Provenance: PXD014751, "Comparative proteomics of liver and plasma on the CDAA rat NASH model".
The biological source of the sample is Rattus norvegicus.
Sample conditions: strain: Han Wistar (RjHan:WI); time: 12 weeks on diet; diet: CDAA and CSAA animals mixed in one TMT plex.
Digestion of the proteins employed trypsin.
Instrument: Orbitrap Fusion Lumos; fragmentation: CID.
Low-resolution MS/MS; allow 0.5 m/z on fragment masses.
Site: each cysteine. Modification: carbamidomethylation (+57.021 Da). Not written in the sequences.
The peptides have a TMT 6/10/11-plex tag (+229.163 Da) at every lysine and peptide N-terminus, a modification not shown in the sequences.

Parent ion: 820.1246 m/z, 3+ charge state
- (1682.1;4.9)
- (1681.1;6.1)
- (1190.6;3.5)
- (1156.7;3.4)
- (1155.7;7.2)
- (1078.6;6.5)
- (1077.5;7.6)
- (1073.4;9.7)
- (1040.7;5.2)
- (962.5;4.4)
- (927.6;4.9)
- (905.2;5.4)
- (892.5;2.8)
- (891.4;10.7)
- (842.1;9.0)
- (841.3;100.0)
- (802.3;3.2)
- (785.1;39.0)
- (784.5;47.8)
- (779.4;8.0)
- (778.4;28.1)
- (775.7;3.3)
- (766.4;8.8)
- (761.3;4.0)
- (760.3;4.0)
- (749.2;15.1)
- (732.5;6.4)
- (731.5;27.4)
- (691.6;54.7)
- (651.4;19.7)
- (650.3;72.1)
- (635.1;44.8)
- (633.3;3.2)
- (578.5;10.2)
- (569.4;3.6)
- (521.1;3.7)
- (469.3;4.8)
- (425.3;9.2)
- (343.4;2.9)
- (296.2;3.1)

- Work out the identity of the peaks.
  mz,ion
296.2,y2 +NY
650.3,y6
778.4,y7 +Q
891.4,y8 +I
962.5,y9 +A
1077.5,y10 +D
1190.6,y11 +I
766.4,y14(2+) +LDL
343.4,b1 +I
731.5,b5
927.6,b7 +PV
1040.7,b8 +L
1155.7,b9 +D
578.5,b9(2+)
635.1,b10(2+) +L
691.6,b11(2+) +I
749.2,b12(2+) +D
784.5,b13(2+) +A
1681.1,b14 +I
841.3,b14(2+)
905.2,b15(2+) +Q
633.3,y6-NH3
760.3,y7-H2O
775.7,b13-H2O(2+)
1073.4,b19-H2O(2+)
651.4,y6 M+1
732.5,b5 M+1
779.4,y7 M+1
892.5,y8 M+1
1078.6,y10 M+1
1156.7,b9 M+1
1682.1,b14 M+1

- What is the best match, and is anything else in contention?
  ISTSLPVLDLIDAIQPGSINY
Estimated confidence: secure, 99%

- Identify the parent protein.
  Lymphocyte cytosolic protein 1 (Lcp1, A0A8I6G984), residues 638 to 658 (not unique: other genes encoding it, 1).

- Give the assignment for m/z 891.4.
  For m/z 891.4, the assignment is y8: the last 8 residues (IQPGSINY), charge 1+.

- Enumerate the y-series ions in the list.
  y2, y6, y7, y8, y9, y10, y11 and y14.